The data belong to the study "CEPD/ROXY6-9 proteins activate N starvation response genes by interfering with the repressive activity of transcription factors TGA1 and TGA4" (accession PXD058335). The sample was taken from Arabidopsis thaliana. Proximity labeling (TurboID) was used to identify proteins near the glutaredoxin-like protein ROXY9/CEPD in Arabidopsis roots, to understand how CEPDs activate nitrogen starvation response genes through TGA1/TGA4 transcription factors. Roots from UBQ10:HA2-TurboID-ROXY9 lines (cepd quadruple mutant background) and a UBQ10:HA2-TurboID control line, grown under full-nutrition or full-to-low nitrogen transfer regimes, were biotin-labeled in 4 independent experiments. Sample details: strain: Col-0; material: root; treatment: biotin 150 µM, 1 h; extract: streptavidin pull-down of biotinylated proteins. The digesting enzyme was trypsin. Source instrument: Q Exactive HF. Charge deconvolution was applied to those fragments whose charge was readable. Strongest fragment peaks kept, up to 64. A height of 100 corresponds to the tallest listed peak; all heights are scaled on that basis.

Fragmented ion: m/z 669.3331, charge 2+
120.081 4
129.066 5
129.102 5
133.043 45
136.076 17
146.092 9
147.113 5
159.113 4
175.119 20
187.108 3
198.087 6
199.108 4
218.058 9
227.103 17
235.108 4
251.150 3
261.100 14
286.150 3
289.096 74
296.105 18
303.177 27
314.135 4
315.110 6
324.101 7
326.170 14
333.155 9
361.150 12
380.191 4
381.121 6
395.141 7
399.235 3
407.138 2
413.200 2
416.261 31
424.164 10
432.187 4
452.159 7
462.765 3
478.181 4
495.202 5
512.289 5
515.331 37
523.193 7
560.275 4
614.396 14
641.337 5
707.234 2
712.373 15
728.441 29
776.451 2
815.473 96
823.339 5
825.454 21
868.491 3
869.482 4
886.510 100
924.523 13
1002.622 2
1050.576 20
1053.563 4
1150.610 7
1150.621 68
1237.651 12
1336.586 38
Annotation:
- y1 +R, 175.12
- y2 +Q, 303.18
- y3 +I, 416.26
- y4 +V, 515.33
- y5 +V, 614.40
- y6 +N, 728.44
- y7 +S, 815.47
- y8 +A, 886.51
- b2 +AG, 129.07
- b3 +C[+57.0215], 289.10
- b4 +Y, 452.16
- b5 +A, 523.19
- b8 +SNV, 823.34
- y2-NH3, 286.15
- y3-NH3, 399.24
- y8-H2O, 868.49
- y8-NH3, 869.48
- a3, 261.10
- a4, 424.16
- a5, 495.20
- internal-GC[+57.0215], 218.06
- internal-YA, 235.11
- internal-C[+57.0215]Y-CO, 296.11
- internal-C[+57.0215]Y, 324.10
- internal-GC[+57.0215]Y, 381.12
- internal-C[+57.0215]YA, 395.14
- imm C(cam), 133.04
- imm Y, 136.08
Sequence: AGC[+57.0215]YASNVVIQR (99%)
PTMs: carbamidomethylation on C3; Calculated mass: 1336.6558 Da; Mass error: -3.1 ppm; Intensity explained: 64%; Measured neutral mass: 1336.652 Da; Residues the ladder does not order: A1-G2